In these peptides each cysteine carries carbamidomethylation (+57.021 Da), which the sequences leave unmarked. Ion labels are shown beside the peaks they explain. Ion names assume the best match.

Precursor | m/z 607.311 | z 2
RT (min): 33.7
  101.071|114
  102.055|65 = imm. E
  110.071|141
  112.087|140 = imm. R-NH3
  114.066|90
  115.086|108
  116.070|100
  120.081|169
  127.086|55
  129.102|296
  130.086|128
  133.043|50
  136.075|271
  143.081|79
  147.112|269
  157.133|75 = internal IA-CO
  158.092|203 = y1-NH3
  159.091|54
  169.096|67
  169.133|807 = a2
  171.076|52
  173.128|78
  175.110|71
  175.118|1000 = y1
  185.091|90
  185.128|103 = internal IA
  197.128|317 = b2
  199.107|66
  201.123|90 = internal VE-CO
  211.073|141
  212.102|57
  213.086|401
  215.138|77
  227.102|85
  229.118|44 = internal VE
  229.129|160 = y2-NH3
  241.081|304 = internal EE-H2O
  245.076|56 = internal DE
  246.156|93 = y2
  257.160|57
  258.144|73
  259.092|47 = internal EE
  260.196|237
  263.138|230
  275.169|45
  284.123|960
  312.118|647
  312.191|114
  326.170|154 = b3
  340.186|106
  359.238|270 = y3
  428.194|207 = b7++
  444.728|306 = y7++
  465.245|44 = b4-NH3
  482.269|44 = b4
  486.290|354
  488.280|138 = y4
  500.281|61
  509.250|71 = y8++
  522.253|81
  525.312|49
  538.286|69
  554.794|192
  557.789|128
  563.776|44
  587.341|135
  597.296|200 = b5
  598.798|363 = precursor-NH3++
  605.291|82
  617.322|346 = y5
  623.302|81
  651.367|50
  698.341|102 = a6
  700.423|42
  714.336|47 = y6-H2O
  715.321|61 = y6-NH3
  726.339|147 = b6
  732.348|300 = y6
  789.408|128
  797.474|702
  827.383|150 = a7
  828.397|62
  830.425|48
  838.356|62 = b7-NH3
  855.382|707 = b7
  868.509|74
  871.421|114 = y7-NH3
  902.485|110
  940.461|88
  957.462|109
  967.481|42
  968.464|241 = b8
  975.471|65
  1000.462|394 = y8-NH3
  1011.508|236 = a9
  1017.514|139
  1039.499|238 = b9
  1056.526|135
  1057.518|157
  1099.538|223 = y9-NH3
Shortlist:
- PVERDEEIAR, almost certain, 99%
Molecular formula: C50H84N16O19
Matched intensity: 50%
Backbone bonds with an ion: 8 of 9
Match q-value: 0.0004
Order not shown by the fragments: P1-V2

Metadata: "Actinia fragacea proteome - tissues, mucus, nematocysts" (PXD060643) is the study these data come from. In terms of species, the sample is from Actinia fragacea. Recorded for this sample: extract: SDT buffer protein extract, trypsin digest. The peptides come from proteins digested with trypsin. Acquisition instrument: Q Exactive HF.